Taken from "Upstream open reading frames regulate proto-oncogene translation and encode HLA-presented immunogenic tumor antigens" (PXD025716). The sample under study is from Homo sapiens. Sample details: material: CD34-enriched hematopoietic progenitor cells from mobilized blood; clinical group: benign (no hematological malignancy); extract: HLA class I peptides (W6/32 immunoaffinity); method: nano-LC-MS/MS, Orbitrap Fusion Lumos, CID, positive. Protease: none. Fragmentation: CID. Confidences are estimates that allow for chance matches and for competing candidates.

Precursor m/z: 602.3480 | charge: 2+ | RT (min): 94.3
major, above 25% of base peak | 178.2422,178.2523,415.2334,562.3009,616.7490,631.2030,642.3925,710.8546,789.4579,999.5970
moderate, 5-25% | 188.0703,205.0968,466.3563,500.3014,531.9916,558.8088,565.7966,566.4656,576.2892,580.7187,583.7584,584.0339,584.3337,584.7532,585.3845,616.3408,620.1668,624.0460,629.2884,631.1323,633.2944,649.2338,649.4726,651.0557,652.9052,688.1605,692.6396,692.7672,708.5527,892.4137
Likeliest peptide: TTRLGIFPLW, probability 90%
Mods: none
Matched intensity: 40%
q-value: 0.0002
Observed mass: 1202.681 Da
Order taken from the database: T1-I6, P8-L9
Assignments: 205.0968 (y1) | 415.2334 (y3) | 500.3014 (b9++) | 562.3009 (y4) | 642.3925 (b6) | 789.4579 (b7) | 999.5970 (b9)